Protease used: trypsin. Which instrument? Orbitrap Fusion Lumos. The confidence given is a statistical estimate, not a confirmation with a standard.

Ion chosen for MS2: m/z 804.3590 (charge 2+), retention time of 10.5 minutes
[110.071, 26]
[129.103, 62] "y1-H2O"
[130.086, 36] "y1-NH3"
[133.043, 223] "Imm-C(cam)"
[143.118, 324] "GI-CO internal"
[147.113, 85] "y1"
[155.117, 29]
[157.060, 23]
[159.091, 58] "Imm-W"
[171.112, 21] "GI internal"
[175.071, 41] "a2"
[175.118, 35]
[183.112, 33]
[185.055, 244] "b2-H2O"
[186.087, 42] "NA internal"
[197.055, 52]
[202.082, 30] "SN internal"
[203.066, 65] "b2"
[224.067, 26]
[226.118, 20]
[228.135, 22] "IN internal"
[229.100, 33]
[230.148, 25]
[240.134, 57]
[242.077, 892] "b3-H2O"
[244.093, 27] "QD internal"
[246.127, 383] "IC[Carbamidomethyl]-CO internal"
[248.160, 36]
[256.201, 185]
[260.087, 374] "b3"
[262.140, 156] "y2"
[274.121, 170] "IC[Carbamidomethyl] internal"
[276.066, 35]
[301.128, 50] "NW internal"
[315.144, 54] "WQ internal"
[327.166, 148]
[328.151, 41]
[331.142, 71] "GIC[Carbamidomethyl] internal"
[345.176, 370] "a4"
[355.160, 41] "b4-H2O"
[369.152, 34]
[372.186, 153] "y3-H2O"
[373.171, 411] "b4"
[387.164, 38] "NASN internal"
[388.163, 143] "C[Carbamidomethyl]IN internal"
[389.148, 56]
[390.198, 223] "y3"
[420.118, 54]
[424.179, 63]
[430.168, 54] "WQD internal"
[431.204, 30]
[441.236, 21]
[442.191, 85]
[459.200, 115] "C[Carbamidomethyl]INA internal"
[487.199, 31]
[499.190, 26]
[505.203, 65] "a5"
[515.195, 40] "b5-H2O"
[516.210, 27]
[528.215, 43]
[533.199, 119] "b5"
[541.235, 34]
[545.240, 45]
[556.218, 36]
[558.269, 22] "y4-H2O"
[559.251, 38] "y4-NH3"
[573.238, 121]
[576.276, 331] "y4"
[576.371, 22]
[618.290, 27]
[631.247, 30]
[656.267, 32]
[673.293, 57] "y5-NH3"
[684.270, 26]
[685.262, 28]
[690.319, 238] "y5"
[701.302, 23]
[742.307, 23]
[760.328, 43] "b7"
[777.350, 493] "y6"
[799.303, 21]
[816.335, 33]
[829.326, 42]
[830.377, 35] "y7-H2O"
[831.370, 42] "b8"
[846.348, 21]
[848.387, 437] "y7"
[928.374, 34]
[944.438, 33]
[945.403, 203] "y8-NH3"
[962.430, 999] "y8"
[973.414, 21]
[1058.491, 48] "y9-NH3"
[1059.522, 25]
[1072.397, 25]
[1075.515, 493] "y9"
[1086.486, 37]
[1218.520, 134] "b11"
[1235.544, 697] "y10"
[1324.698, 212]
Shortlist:
#1 DSGIC[Carbamidomethyl]INASNWQDK (firm)
Modified residues: carbamidomethylation on C5 | Formula: C66H102N20O25S | Monoisotopic mass: 1606.7046 Da | Precursor mass error: -0.7 ppm | Share of listed intensity explained: 81% | Bonds covered: 12 of 13 | Residues whose order the peaks leave open: D1-S2